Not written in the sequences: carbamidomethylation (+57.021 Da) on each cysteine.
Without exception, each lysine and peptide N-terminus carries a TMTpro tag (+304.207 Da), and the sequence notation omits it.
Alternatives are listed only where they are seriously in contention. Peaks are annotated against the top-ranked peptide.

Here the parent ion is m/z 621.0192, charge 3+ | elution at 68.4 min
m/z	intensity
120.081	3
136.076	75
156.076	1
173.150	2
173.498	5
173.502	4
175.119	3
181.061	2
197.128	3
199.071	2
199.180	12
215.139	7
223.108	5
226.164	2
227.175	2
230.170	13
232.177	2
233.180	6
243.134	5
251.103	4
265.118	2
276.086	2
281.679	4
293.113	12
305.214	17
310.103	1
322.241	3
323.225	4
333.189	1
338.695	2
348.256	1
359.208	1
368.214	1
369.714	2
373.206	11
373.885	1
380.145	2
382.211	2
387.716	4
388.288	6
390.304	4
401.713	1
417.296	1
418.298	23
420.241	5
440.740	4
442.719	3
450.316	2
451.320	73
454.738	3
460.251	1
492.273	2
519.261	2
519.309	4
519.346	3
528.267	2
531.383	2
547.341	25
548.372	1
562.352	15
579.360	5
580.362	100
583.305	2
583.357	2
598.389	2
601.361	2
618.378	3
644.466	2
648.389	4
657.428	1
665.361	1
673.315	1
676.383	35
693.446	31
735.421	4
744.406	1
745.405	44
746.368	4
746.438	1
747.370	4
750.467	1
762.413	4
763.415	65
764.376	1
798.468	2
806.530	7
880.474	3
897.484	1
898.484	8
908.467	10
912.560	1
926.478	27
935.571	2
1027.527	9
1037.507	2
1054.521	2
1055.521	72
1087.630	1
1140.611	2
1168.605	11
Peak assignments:
- Y immonium, 136.076
- LI-CO internal, 199.180
- EL-CO internal, 215.139
- SY-CO internal, 223.108
- y(1)++, 226.164
- LI internal, 227.175
- EL internal, 243.134
- SY internal, 251.103
- YE-CO internal, 265.118
- y(2)-H2O++, 281.679
- YE internal, 293.113
- intact tag, 305.214
- ESY internal, 380.145
- a(1), 390.304
- b(1), 418.298
- y(1), 451.320
- a(2), 519.346
- b(2), 547.341
- y(2)-H2O, 562.352
- y(2), 580.362
- a(3), 648.389
- b(3), 676.383
- y(3), 693.446
- a(4), 735.421
- b(4)-H2O, 745.405
- b(4), 763.415
- y(4), 806.530
- a(5), 898.484
- b(5)-H2O, 908.467
- b(5), 926.478
- y(5), 935.571
- a(6), 1027.527
- b(6)-H2O, 1037.507
- b(6), 1055.521
- a(7), 1140.611
- b(7), 1168.605
Shortlist: {"LEESYELIEK": "99%"}
Calculated monoisotopic mass: 1860.0377 Da
Error: -1.1 ppm
Source protein: Phospholipid-transporting ATPase (Atp8a1, A6JDA0)
Protein's organism: Rattus norvegicus
Precursor neutral mass: 1860.036 Da

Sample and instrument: Organism of origin: Rattus norvegicus. Sample details: material: whole brain. The enzyme used for digestion was trypsin. The instrument was Orbitrap Fusion, and the fragmentation method was HCD.